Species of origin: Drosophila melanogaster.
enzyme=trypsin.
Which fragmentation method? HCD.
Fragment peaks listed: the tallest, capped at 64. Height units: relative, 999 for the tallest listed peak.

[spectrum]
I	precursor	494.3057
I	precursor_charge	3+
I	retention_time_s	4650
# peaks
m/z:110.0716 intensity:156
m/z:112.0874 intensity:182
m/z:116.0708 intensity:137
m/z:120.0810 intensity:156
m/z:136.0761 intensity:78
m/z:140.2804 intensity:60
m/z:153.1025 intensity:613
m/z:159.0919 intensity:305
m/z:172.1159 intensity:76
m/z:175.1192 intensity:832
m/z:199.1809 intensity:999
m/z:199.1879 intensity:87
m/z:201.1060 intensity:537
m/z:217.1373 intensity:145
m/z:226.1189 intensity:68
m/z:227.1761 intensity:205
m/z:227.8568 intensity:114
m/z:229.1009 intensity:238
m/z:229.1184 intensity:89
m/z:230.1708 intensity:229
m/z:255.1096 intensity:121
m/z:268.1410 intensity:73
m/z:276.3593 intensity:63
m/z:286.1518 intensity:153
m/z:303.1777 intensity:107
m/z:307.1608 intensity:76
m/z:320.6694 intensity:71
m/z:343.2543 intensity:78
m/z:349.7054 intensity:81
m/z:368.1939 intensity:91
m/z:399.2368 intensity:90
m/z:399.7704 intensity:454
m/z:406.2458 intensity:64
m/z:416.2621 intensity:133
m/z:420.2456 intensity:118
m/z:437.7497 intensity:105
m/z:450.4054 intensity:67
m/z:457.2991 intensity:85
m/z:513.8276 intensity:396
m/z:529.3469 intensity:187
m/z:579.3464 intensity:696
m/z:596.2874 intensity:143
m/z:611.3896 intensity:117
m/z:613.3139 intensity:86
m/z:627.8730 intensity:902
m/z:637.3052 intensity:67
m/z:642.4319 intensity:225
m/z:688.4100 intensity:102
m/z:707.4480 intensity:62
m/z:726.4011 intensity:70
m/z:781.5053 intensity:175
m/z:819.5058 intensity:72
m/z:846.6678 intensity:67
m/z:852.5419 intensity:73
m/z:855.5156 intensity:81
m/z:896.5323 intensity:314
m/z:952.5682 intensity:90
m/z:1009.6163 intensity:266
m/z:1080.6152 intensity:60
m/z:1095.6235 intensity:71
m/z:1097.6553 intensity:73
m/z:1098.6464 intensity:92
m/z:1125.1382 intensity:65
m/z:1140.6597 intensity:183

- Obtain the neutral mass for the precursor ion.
  A neutral mass of 1479.895 Da follows from (m/z − 1.00728) × 3.

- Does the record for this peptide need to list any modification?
  No, nothing to report.

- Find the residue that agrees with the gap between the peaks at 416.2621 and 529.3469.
  The interval measures 113.0848 and matches leucine or isoleucine (L/I), residue mass 113.0841.

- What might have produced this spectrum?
  IIPMLDRILIQR, 99%

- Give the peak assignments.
  Imm-R-NH3 112.0874
y1 175.1192
a2 199.1809
int(PM-CO) 201.1060
b2 227.1761
int(PM) 229.1009
int(LD) 229.1184
y2-NH3 286.1518
y2 303.1777
y3-NH3 399.2368
y6 2+ 399.7704
y3 416.2621
b7 2+ 420.2456
y8 2+ 513.8276
y4 529.3469
y9 2+ 579.3464
int(PMLDR) 613.3139
y10 2+ 627.8730
y5 642.4319
int(PMLDRI) 726.4011
y6-NH3 781.5053
y7-NH3 896.5323
b8 952.5682
y8-NH3 1009.6163
y9-NH3 1140.6597